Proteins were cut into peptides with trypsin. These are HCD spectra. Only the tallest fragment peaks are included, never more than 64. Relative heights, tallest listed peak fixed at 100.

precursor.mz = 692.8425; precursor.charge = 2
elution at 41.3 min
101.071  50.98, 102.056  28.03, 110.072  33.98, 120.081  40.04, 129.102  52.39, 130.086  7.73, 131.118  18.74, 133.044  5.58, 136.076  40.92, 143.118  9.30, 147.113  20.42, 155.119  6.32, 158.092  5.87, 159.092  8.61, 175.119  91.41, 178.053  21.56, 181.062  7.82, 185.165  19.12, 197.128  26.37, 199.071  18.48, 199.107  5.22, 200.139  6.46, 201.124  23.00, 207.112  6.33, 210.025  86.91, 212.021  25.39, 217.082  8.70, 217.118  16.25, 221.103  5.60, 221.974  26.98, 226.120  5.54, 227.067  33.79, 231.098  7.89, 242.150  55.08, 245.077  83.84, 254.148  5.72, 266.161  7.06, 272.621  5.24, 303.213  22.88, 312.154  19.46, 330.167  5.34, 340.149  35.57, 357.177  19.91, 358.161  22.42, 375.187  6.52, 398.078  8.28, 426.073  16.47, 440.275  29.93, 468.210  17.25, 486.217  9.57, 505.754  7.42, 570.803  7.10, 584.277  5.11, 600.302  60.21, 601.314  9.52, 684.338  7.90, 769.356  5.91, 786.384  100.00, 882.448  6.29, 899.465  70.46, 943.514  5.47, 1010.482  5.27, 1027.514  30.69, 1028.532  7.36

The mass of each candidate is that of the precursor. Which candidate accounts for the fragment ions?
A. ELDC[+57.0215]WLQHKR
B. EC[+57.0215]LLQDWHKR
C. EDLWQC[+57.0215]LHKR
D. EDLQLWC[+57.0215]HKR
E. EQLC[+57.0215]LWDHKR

D fits best.

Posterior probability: 99%
Marked peaks: y5+ (786.38) | y1+ (175.12) | b2+ (245.08) | y6+ (899.47) | y4+ (600.30) | int. LQ (242.15) | immonium Q (101.07) | b3-H2O+ (340.15) | immonium H (110.07) | b2-H2O+ (227.07) | y7+ (1027.51) | y3+ (440.28) | a1+ (102.06) | y2+ (303.21) | b3+ (358.16) | int. DLQ (357.18) | b4-H2O+ (468.21) | b4+ (486.22) | a2+ (217.08) | immonium W (159.09) | prec-NH3++ (684.34) | y7-NH3++ (505.75) | y8++ (570.80) | int. HK (266.16) | y6-NH3+ (882.45) | y5-NH3+ (769.36) | y1-NH3+ (158.09) | immonium C(cam) (133.04) | a3+ (330.17) | y7-NH3+ (1010.48)